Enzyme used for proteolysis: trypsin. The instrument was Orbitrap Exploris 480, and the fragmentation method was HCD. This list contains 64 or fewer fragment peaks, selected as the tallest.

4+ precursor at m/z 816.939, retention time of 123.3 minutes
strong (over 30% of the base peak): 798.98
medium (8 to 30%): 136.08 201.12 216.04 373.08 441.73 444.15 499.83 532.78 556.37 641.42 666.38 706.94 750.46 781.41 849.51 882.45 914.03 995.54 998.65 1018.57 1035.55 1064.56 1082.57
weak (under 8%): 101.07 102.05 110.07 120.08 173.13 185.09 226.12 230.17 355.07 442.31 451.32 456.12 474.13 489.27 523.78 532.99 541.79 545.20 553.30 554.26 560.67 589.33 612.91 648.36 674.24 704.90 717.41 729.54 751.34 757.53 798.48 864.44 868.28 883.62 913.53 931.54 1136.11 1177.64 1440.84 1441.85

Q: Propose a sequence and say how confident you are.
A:
1. (+304.21)-M(+15.99)TLDTLSIY(+79.97)ETPSMGLLDK(+304.21)K(+304.21)	highly likely

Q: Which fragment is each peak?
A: imm. E (102.05) | imm. Y (136.08) | internal LS-CO (173.13) | internal PS (185.09) | internal LS (201.12) | imm. Y(ph) (216.04) | internal Y(+79.97)E-H2O (355.07) | internal Y(+79.97)E (373.08) | y(2)++ (442.31) | internal SIY(+79.97) (444.15) | y(1)+ (451.32) | internal Y(+79.97)ET-H2O (456.12) | internal Y(+79.97)ET (474.13) | y(3)++ (499.83) | y(9)+++ (532.99) | b(2)+ (553.30) | y(4)++ (556.37) | y(5)++ (612.91) | y(6)++ (641.42) | b(3)+ (666.38) | y(7)++ (706.94) | b(4)-CH4SO+ (717.41) | y(8)++ (750.46) | b(4)+ (781.41) | y(9)++ (798.98) | y(10)++ (849.51) | b(5)-H2O+ (864.44) | b(5)+ (882.45) | y(2)+ (883.62) | y(11)++ (914.03) | b(6)-CH4SO+ (931.54) | b(6)+ (995.54) | y(3)+ (998.65) | b(7)-CH4SO+ (1018.57) | y(12)++ (1035.55) | b(7)-H2O+ (1064.56) | b(7)+ (1082.57) | b(8)-H2O+ (1177.64)

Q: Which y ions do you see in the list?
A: y1, y2, y3, y4, y5, y6, y7, y8, y9, y10, y11 and y12.

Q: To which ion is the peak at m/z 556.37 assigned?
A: The peak at m/z 556.37 is y(4)++: the last 4 residues (LDKK), charge 2+.